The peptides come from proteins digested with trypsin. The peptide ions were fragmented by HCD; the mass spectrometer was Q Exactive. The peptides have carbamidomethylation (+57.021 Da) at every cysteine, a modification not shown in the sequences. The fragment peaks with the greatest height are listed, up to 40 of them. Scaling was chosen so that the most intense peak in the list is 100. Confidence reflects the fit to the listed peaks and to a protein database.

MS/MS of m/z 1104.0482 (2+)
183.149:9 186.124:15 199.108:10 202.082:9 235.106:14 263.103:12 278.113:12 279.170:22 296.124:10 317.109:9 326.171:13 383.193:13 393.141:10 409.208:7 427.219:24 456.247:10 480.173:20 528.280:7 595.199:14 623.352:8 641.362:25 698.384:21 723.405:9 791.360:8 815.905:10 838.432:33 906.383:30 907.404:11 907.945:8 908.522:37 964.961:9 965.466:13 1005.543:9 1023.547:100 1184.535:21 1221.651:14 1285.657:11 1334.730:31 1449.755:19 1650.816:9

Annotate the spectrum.
y2 +FL = 279.170 | y10 = 1184.535 | b2 +GK = 186.124 | b6 = 528.280 | b7 +L = 641.362 | b8 +G = 698.384 | b10 +PI = 908.522 | b11 +D = 1023.547 | b13 +PT = 1221.651 | b14 +I = 1334.730 | b15 +D = 1449.755 | b17 +SN = 1650.816 | b19^2 +YD = 964.961 | b7-18 = 623.352 | b11-18 = 1005.543 | internal-PT = 199.108 | internal-SN = 202.082 | internal-DF-28 = 235.106 | internal-DF = 263.103 | internal-NY = 278.113 | internal-DSN = 317.109 | internal-PID = 326.171 | internal-GPID = 383.193 | internal-NYD = 393.141 | internal-IDPT = 427.219 | internal-PTGSL = 456.247 | internal-DSNY = 480.173 | b19^2 M+1 = 965.466

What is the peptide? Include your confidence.
1. GKPTGSLGPIDPTIDSNYDFL: 0.99